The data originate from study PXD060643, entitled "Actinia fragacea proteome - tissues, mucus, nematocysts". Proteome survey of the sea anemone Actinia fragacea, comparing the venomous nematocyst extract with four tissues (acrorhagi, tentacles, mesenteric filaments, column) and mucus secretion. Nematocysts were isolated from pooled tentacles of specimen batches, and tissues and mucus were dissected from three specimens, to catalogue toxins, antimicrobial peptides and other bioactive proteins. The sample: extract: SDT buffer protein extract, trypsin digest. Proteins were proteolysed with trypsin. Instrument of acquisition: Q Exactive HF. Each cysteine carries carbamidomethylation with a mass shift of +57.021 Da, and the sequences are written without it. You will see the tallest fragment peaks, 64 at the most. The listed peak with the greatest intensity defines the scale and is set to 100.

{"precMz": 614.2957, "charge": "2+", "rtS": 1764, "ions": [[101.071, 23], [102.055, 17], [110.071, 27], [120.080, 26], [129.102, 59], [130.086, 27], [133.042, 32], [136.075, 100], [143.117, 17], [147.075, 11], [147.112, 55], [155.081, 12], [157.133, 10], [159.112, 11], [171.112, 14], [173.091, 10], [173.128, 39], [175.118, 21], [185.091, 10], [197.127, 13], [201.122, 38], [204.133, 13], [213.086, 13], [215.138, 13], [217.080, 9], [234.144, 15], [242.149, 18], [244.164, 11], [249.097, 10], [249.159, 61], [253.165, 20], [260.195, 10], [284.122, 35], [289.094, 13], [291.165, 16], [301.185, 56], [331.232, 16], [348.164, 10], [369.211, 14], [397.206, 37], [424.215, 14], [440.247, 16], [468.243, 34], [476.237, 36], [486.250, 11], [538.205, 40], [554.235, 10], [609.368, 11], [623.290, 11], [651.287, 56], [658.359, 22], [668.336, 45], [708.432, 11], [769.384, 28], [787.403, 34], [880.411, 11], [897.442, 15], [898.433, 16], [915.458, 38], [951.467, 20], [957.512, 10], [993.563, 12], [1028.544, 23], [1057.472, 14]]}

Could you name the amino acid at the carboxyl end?
K (lysine).

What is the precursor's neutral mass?
The expression (m/z − 1.00728) × 2 evaluates to 1226.577 Da.

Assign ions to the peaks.
147.112 (y1 +K), 424.215 (y4 +GGY), 668.336 (y6 +PF), 769.384 (y7 +T), 897.442 (y8 +Q), 1057.472 (y9 +C), 171.112 (b2 +VA), 129.102 (y1-H2O), 130.086 (y1-NH3), 880.411 (y8-NH3), 143.117 (a2), 101.071 (immonium Q), 120.080 (immonium F), 133.042 (immonium C(cam)), 136.075 (immonium Y)

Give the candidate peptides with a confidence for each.
VACQTPFGGYK
Probability correct: 0.99
Other candidates: none

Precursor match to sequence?
From the calculated m/z, 614.2950, an error of +1.2 ppm follows.

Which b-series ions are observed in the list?
b2.